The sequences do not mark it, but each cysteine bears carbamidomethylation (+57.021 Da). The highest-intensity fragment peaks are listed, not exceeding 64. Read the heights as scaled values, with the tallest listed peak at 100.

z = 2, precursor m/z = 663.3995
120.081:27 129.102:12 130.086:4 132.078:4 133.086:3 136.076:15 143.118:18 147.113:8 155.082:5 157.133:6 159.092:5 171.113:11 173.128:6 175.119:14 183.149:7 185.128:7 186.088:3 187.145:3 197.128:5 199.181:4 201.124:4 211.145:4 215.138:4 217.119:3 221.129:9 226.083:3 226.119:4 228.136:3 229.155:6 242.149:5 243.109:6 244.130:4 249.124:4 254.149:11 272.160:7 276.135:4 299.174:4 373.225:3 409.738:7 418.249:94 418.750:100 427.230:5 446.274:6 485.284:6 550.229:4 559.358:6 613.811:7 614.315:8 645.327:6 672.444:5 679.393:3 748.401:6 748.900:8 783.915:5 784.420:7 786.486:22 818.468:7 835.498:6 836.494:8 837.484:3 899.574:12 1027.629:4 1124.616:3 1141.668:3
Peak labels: {"175.119": "y1", "446.274": "y4", "559.358": "y5", "672.444": "y6", "786.486": "y7", "899.574": "y8", "1027.629": "y9", "1141.668": "y10", "185.128": "b2", "299.174": "b3", "427.230": "b4", "157.133": "a2"}
Candidate: LANQINLLSALR
Estimated confidence: 0.99
Modifications: none
Chemical formula: C58H104N18O17
Calculated mass: 1324.7827 Da
Error: +1.3 ppm
Explained intensity: 16%
Bonds covered: 8 of 11
Neutral mass: 1324.784 Da

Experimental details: The sample was taken from Sporothrix sp. Digestion: trypsin. Mass spectrometer: Orbitrap Exploris 480. Fragmentation method: HCD.